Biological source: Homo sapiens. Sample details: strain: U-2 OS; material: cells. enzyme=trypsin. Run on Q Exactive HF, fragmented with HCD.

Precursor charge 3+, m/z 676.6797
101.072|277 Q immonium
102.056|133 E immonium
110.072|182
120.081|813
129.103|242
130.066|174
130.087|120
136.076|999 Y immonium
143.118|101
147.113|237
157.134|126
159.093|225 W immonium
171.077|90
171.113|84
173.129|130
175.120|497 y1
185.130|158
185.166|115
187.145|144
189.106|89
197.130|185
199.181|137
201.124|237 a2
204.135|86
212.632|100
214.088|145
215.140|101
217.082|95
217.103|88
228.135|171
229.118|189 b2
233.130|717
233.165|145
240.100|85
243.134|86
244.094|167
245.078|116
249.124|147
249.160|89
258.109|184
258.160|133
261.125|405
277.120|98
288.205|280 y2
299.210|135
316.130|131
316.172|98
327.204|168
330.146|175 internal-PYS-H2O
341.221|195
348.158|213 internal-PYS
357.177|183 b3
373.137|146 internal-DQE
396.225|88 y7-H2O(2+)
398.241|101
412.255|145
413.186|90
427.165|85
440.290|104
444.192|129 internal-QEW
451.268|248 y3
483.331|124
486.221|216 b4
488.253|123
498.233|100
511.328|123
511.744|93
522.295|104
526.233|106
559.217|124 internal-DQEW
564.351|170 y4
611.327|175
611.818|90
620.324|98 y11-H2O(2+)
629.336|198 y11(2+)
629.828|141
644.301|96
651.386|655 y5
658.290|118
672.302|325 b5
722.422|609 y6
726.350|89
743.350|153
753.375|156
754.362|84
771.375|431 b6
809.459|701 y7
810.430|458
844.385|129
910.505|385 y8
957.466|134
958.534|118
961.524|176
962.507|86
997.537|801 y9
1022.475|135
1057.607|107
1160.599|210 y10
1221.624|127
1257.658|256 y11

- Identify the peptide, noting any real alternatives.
  LDQEWVPYSTSASLYIR
Certainty: 99%

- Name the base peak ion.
  You are looking at Y immonium at m/z 136.076, which corresponds to the immonium ion of tyrosine.

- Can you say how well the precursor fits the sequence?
  That is an error of +8.5 ppm, since the calculated m/z is 676.6739.

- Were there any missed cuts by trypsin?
  None present.